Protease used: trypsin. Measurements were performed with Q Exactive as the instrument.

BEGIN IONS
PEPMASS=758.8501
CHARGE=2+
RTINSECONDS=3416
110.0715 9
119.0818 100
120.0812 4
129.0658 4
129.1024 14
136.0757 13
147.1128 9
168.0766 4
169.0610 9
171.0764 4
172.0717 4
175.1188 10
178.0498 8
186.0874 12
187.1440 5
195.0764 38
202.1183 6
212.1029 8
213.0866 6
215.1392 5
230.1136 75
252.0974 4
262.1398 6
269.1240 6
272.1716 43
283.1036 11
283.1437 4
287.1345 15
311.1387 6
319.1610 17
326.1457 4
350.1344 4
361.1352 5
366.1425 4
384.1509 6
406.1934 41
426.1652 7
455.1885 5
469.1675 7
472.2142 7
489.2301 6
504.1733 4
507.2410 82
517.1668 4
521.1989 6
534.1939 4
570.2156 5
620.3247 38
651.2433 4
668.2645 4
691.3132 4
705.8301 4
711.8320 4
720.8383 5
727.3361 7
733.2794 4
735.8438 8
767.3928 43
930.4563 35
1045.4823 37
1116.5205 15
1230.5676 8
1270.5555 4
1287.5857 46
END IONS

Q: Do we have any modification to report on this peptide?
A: Modifications to report: none.

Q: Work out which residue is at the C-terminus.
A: Residue: lysine (K).

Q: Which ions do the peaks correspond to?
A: 147.11 (y1 +K); 262.14 (y2 +D); 319.16 (y3 +G); 406.19 (y4 +S); 507.24 (y5 +T); 620.32 (y6 +I); 767.39 (y7 +F); 930.46 (y8 +Y); 1045.48 (y9 +D); 1116.52 (y10 +A); 1230.57 (y11 +N); 1287.59 (y12 +G); 230.11 (b2 +TQ); 287.13 (b3 +G); 472.21 (b5 +NA); 129.10 (y1-H2O); 489.23 (y5-H2O); 1270.56 (y12-NH3); 212.10 (b2-H2O); 213.09 (b2-NH3); 269.12 (b3-H2O); 384.15 (b4-NH3); 455.19 (b5-NH3); 570.22 (b6-NH3); 733.28 (b7-NH3); 202.12 (a2); 172.07 (int. GN); 186.09 (int. QG); 187.14 (int. IT-CO); 215.14 (int. IT); 283.14 (int. YF-CO); 311.14 (int. YF); 350.13 (int. ADY); 361.14 (int. TSGD); 426.17 (int. DYF); 120.08 (Imm-F); 136.08 (Imm-Y)

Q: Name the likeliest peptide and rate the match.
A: {"TQGNADYFITSGDK": "99%"}

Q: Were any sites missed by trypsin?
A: No site was missed.

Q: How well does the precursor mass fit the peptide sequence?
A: Theory gives m/z 758.8494; the error is then +1.0 ppm.

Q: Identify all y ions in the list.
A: y1, y2, y3, y4, y5, y6, y7, y8, y9, y10, y11 and y12.

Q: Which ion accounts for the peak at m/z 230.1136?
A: m/z: 230.1136 | Ion: b2 | Description: the first 2 residues (TQ), charge 1+